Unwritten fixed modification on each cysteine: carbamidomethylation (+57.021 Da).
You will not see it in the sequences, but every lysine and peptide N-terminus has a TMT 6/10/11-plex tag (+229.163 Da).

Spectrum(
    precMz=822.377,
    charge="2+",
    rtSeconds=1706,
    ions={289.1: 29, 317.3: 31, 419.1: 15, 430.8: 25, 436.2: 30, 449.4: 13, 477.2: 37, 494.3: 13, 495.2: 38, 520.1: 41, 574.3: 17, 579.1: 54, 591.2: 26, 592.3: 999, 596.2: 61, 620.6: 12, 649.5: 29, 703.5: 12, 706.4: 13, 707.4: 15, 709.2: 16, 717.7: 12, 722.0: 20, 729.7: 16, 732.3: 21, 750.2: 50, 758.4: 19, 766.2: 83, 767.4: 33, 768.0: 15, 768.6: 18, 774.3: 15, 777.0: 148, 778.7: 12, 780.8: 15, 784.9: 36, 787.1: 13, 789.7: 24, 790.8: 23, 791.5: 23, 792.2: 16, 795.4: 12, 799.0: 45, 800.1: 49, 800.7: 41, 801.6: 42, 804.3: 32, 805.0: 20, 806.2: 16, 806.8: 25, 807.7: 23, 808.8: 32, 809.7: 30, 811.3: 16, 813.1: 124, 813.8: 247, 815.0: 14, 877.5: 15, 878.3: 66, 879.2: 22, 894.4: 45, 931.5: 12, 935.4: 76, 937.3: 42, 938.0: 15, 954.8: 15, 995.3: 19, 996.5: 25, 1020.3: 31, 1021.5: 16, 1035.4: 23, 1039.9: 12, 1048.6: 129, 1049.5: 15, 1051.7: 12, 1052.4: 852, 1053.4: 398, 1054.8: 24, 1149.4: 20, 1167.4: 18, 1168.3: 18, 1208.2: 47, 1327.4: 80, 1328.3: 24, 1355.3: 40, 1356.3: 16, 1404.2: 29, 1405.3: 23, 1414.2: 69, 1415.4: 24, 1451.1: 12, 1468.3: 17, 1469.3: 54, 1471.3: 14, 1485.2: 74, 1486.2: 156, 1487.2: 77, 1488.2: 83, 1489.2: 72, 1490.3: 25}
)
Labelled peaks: 436.2 y4; 477.2 b2; 579.1 y5-NH3; 592.3 b3; 596.2 y5; 732.3 b5-H2O; 750.2 b5; 766.2 y7; 767.4 y7 isotope; 813.1 precursor-H2O++; 878.3 b6; 879.2 b6 isotope; 894.4 y8; 935.4 b7; 1035.4 y10-NH3; 1048.6 b8; 1049.5 b8 isotope; 1052.4 y10; 1053.4 y10 isotope; 1355.3 b10; 1356.3 b10 isotope
Ranking:
1) SCDGTQGICFGGR (0.99)
PTMs: only the fixed ones | Matched intensity: 55% | Backbone bonds with an ion: 8 of 12 | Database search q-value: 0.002 | From protein: Disintegrin and metalloproteinase domain-containing protein 22 (Adam22, Q9R1V6) | Protein's organism: Mus musculus | Measured neutral mass: 1642.739 Da | Termini: one end was not made by the enzyme | Order not shown by the fragments: S1-C2, G4-T5, G11-R13

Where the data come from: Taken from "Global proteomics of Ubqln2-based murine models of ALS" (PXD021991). Organisms in this study: Homo sapiens and Mus musculus. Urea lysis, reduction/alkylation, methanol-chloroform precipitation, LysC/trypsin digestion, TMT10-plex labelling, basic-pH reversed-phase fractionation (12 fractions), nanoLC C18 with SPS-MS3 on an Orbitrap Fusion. Sample conditions: material: hippocampus; tmt channels: Ubqln2 knockout and wild type littermates mixed; method: TMT10-plex SPS-MS3, Orbitrap Fusion; fraction: 1. The proteins were cleaved with trypsin. Fragment ions were generated by CID. The fragment scans are low resolution (about ±0.5 m/z).